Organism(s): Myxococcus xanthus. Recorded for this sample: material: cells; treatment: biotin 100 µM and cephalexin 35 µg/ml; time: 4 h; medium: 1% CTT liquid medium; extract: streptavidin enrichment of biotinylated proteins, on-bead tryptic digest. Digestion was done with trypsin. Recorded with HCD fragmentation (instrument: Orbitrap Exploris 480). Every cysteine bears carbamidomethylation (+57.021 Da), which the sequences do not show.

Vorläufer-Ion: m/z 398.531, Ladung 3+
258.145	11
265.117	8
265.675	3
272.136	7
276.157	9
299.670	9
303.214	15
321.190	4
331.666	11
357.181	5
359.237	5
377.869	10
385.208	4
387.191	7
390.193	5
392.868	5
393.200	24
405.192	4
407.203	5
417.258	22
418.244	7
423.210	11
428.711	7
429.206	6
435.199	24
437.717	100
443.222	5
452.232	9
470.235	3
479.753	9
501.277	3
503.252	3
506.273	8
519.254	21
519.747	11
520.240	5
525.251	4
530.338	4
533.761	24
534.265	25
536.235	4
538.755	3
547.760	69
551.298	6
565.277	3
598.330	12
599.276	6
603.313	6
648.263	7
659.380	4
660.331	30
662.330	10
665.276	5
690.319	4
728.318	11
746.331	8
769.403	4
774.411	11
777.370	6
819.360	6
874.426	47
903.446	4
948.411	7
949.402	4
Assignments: 276.157 y2+, 405.192 y3+, 777.370 y6+, 874.426 y7+, 437.717 y7++, 519.254 y8++, 547.760 y9++, 258.145 y2-H2O+, 387.191 y3-H2O+, 428.711 y7-H2O++, 429.206 y7-NH3++, 538.755 y9-H2O++, 470.235 internal PTRD, 599.276 internal PTRDE, 728.318 internal PTRDEE
Best match: VGYPTRDEEK
Match confidence: 99%
Close rivals: none in contention
Calculated mass: 1192.5724 Da | Cleavages seen: 6 of 9
Further peaks fit a co-eluting peptide: KYEDEINKR [z=3] - 303.214 y2+, 417.258 y3+, 530.338 y4+, 536.235 b4+, 659.380 y5+, 665.276 b5+, 774.411 y6+